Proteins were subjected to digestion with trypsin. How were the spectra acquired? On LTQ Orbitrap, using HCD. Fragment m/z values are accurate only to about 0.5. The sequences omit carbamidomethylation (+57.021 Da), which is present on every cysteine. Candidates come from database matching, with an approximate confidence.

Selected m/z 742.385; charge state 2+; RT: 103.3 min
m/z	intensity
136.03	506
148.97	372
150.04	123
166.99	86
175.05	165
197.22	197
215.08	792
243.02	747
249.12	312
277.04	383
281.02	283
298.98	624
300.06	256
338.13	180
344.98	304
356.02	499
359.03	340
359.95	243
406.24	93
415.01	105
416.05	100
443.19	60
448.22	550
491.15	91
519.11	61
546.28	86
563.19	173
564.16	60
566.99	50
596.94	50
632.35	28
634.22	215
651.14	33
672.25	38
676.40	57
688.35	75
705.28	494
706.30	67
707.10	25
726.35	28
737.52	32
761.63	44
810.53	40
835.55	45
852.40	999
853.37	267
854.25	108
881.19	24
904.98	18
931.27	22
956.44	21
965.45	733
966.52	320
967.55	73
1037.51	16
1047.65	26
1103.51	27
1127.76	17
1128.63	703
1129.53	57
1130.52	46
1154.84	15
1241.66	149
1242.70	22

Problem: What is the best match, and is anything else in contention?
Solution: ELLYIFAADLCR (99%)

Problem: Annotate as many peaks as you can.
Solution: imm Y 136.03, y1+ 175.05, a2+ 215.08, b2+ 243.02, b3-H2O+ 338.13, b3+ 356.02, y3+ 448.22, a4+ 491.15, b4+ 519.11, y4-NH3+ 546.28, y4+ 563.19, y4+ iso1 564.16, b5+ 632.35, y5+ 634.22, y6-NH3+ 688.35, y6+ 705.28, y6+ iso1 706.30, y7+ 852.40, y7+ iso1 853.37, y8+ 965.45, y8+ iso1 966.52, y9+ 1128.63, y9+ iso1 1129.53, y10+ 1241.66, y10+ iso1 1242.70

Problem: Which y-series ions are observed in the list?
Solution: y1, y3, y4, y5, y6, y7, y8, y9 and y10.

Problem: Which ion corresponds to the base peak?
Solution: The ion observed at m/z 852.40 is y7+. It represents the last 7 residues (FAADLCR), charge 1+.